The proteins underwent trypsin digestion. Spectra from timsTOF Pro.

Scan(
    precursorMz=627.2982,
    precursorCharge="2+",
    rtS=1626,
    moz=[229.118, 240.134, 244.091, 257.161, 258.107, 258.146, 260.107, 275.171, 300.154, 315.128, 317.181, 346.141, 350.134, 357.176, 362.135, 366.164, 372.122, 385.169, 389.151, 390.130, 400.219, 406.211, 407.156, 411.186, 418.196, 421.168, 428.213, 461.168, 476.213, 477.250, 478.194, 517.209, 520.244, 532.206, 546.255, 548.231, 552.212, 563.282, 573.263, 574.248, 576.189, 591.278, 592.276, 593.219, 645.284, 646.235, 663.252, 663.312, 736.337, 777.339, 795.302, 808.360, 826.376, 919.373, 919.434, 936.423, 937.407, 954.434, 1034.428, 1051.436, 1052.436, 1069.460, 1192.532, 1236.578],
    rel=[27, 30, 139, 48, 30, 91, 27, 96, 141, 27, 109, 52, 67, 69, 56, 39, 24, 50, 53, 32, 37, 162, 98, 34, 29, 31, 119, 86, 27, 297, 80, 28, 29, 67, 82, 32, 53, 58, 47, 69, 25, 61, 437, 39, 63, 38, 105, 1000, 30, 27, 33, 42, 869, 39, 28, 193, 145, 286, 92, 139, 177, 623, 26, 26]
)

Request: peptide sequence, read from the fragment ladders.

The precursor sits at m/z 627.2982 with charge 2+, so the neutral mass is 1252.582 Da.

With water plus a proton (19.018) as the starting point, the y ladder from the C-terminus reads:
y2 275.171: +256.153 = a gap consistent with K + Q
y3 406.211: +131.040 = M
y4 477.250: +71.039 = A
y5 592.276: +115.026 = D
y6 663.312: +71.036 = A
y7 826.376: +163.064 = Y
y8 954.434: +128.058 = Q
y9 1069.460: +115.026 = D
Beyond the last y ion, up to the whole peptide (MH+): 184.13 = a gap consistent with A + L/I

Reading from the N-terminal end, the b series starts at a proton (1.007):
b? 300.154: +299.147 = a gap consistent with L/I + W
b? 428.213: +128.059 = Q
b? 591.278: +163.065 = Y
b? 777.339: +186.061 = a gap consistent with W, or A + D, or E + G

Result: <gap 184.13>DQYADAM<gap 256.153>, incomplete where a mass is shown.

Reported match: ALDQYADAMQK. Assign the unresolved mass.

AL accounts for the 184.13 gap (calc. 184.121).
QK accounts for the 256.153 gap (calc. 256.154).
The peptide's calculated mass is 1252.576 Da.

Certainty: 99%
Annotation: 275.171 (y_2+) | 406.211 (y_3+) | 477.250 (y_4+) | 592.276 (y_5+) | 663.312 (y_6+) | 826.376 (y_7+) | 954.434 (y_8+) | 1069.460 (y_9+) | 300.154 (b_3+) | 428.213 (b_4+) | 591.278 (b_5+) | 777.339 (b_7+) | 257.161 (y_2-H2O+) | 258.146 (y_2-NH3+) | 808.360 (y_7-H2O+) | 936.423 (y_8-H2O+) | 937.407 (y_8-NH3+) | 1052.436 (y_9-NH3+) | 411.186 (b_4-NH3+) | 573.263 (b_5-H2O+) | 574.248 (b_5-NH3+) | 645.284 (b_6-NH3+) | 400.219 (a_4+) | 563.282 (a_5+) | 229.118 (internal LD) | 244.091 (internal DQ) | 258.107 (internal ADA) | 260.107 (internal MQ) | 350.134 (internal YAD) | 357.176 (internal LDQ) | 389.151 (internal ADAM) | 407.156 (internal DQY) | 421.168 (internal YADA) | 478.194 (internal DQYA)